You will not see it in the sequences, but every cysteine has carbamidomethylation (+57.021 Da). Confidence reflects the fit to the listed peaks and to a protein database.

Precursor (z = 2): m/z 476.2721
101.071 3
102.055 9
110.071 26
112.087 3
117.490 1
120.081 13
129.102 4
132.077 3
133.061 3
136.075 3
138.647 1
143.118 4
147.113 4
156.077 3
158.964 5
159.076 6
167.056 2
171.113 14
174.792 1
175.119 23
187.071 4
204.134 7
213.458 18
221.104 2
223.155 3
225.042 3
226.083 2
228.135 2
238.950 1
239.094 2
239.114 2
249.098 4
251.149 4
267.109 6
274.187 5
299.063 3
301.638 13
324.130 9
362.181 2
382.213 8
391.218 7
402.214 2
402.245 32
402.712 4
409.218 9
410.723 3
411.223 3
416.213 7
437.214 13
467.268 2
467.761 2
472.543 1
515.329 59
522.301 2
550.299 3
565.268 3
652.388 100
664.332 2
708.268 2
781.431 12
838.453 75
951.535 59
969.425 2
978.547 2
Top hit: EHGLINLR
How sure: 98%
Modified residues: none; Formula: C41H70N14O12; Calculated monoisotopic mass: 950.5298 Da; Mass error: -0.1 ppm; Matched intensity: 41%; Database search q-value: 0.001; Measured neutral mass: 950.530 Da
Peak labels: 951.535 is precursor, 515.329 is y4, 402.245 is y3, 110.071 is imm(H), 175.119 is y1, 437.214 is b4, 324.130 is b3, 102.055 is a1, 409.218 is a4, 267.109 is b2, 249.098 is b2-H2O, 550.299 is b5, 112.087 is imm(R-NH3), 239.114 is a2, 467.268 is precursor-H2O^2, 467.761 is precursor-NH3^2, 522.301 is a5

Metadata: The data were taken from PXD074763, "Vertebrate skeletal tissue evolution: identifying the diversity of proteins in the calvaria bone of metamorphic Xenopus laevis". The specimen is from Xenopus laevis. The sample: material: calvaria bone (frontoparietal); time: stage NF60 (metamorphic tadpole). The digest was prepared with trypsin. These spectra were measured on Q Exactive HF-X. These are deconvoluted peaks, so an ion of higher charge, the precursor included, can appear at its 1+ m/z.